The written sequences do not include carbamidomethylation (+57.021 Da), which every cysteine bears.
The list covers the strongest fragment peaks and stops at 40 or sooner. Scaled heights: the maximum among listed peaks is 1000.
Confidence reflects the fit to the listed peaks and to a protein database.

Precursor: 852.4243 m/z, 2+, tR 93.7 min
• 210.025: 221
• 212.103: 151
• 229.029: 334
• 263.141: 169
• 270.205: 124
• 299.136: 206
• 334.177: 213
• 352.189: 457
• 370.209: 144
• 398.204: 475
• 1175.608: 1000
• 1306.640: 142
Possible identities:
1. SPNVMPLLTSSEICR 60%
Precursor neutral mass: 1702.834 Da
What each peak is:
1175.61: y10
1306.64: y11
299.14: b3
398.20: b4
370.21: a4
212.10: int. PN

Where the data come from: The sample under study is from Drosophila melanogaster. Anti-L(3)mbt immunoprecipitation from nuclear extracts with cross-linked beads, TCA/acetone precipitation, PTS-buffer tryptic digestion, C18 desalting; nanoLC C18 (150 min gradient), Q Exactive Plus positive mode, top-10 DDA HCD. Recorded for this sample: strain: ovarian somatic cells (OSC); material: nuclear extract; medium: Shields and Sang M3 insect medium with fly extract and FBS; extract: anti-L(3)mbt immunoprecipitate. The peptides come from proteins digested with trypsin. Data were collected with HCD fragmentation on Q Exactive Plus.